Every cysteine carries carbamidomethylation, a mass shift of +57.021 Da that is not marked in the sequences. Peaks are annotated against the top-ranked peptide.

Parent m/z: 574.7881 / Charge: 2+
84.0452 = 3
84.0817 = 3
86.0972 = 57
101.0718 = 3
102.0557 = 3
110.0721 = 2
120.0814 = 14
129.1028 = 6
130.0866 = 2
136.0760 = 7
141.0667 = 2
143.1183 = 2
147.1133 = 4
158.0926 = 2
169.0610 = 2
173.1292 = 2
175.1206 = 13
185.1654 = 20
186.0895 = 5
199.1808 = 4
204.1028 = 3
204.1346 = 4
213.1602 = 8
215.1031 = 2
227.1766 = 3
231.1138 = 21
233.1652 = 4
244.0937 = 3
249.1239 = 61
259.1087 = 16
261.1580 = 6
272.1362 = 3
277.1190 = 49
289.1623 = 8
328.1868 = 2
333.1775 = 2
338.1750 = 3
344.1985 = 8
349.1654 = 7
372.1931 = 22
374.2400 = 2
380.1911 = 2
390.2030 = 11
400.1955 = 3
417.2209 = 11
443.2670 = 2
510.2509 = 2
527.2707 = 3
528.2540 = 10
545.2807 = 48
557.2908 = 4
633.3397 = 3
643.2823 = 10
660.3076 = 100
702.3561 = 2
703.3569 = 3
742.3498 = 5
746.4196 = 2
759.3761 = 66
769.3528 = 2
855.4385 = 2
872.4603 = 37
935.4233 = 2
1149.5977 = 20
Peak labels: 84.0452 [imm. E-H2O], 86.0972 [imm. L/I], 101.0718 [imm. Q], 102.0557 [a1], 120.0814 [imm. F], 158.0926 [y1-NH3], 175.1206 [y1], 185.1654 [LV-CO internal], 213.1602 [LV internal], 215.1031 [VD internal], 233.1652 [FL-CO internal], 244.0937 [DQ internal], 249.1239 [a2], 259.1087 [b2-H2O], 261.1580 [FL internal], 272.1362 [y2-NH3], 277.1190 [b2], 289.1623 [y2], 328.1868 [LVD internal], 372.1931 [b3-H2O], 380.1911 [y6(2+)], 390.2030 [b3], 400.1955 [y3-NH3], 417.2209 [y3], 527.2707 [y4-H2O], 528.2540 [y4-NH3], 545.2807 [y4], 643.2823 [y5-NH3], 660.3076 [y5], 742.3498 [y6-NH3], 759.3761 [y6], 855.4385 [y7-NH3], 872.4603 [y7]
ID: EFLVDQQNR - 99%
Mods: none | Precursor error: -0.5 ppm | Bonds covered: 7 of 8 | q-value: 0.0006 | Protein's organism: Sordaria macrospora | Observed mass: 1147.562 Da

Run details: Origin (species): Sordaria macrospora. The study establishes TurboID-based proximity labeling (BioID) in the filamentous fungus Sordaria macrospora, using the STRIPAK complex interactor SCI1 as bait. Four biological replicates of a deletion strain complemented with SCI1-TurboID and four of a control strain expressing free TurboID were biotin-boosted, and biotinylated proteins were affinity-enriched and quantified label-free. Sample conditions: material: mycelium; medium: Sordaria Westergaard's medium with 50 nM biotin and 40 mg/L arginine; time: 4 days growth; treatment: biotin boost 10 µM, 30 min; extract: biotin affinity purification (Strep-Tactin). The sample was digested using trypsin. Instrument | Q Exactive HF. Where isotope peaks gave a fragment's charge, it was converted to its singly charged m/z.